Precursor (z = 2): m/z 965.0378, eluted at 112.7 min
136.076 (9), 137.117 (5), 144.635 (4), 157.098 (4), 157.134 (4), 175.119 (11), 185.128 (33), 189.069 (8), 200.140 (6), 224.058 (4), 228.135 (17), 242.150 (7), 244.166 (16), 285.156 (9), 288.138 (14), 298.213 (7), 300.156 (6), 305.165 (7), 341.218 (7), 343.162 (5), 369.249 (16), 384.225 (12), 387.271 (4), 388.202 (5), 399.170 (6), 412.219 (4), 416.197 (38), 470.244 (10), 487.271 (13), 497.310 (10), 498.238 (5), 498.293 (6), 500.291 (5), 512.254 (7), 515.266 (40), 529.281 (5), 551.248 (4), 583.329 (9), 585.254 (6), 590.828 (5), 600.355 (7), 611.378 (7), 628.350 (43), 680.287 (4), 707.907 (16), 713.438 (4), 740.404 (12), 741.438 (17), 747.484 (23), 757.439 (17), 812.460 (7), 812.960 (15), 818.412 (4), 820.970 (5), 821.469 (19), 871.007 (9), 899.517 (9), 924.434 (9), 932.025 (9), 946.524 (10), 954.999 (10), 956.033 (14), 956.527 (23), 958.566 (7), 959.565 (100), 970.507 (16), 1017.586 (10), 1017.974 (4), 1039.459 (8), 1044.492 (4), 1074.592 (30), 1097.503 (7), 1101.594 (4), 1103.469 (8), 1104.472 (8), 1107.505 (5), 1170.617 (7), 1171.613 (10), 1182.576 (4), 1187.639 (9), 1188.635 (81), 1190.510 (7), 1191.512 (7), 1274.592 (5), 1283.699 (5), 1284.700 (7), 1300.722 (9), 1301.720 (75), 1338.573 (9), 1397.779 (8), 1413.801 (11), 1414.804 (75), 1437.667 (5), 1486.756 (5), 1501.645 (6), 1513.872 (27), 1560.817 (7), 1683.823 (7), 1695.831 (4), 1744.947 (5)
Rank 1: MGVQVLINDPDK[Label:13C(6)15N(2)]LEAIR[Label:13C(6)15N(4)] (99%)
Mods: a heavy SILAC label on K12 and a heavy SILAC label on R17
Theoretical neutral mass: 1928.0520 Da
Matched intensity: 72%
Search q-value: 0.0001
Taxon: Drosophila melanogaster
Order not shown by the fragments: P10-D11
Marked peaks: internal GV at 157.098, y1 at 185.128, b2 at 189.069, internal VQ-28 at 200.140, internal VQ at 228.135, internal GVQ at 285.156, b3 at 288.138, y2 at 298.213, internal QVL at 341.218, internal IND at 343.162, y3 at 369.249, internal GVQV at 384.225, a4 at 388.202, b4-17 at 399.170, b4 at 416.197, a5 at 487.271, b5-17 at 498.238, y4 at 498.293, b5 at 515.266, a6 at 600.355, y5 at 611.378, b6 at 628.350, y12^2+ at 707.907, a7 at 713.438, b7 at 741.438, y6 at 747.484, y13^2+ at 757.439, y14-18^2+ at 812.460, y14-17^2+ at 812.960, y14^2+ at 821.469, y15^2+ at 871.007, y16^2+ at 899.517, precursor-18^2+ at 956.033, precursor-17^2+ at 956.527, y8 at 959.565, b9 at 970.507, y9 at 1074.592, y10-18 at 1170.617, y10-17 at 1171.613, b11 at 1182.576, y10 at 1188.635, y11-18 at 1283.699, y11-17 at 1284.700, y11 at 1301.720, y12-17 at 1397.779, y12 at 1414.804, y13 at 1513.872, b14 at 1560.817, b16 at 1744.947

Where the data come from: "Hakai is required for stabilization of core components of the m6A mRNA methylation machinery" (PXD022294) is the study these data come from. Source species: Drosophila melanogaster. Experimental condition: strain: S2R+; material: cells; silac mix: Hakai knockdown (heavy) vs lacZ control knockdown (light), forward. Enzyme used for proteolysis: trypsin. Run on Q Exactive Plus, fragmented with HCD.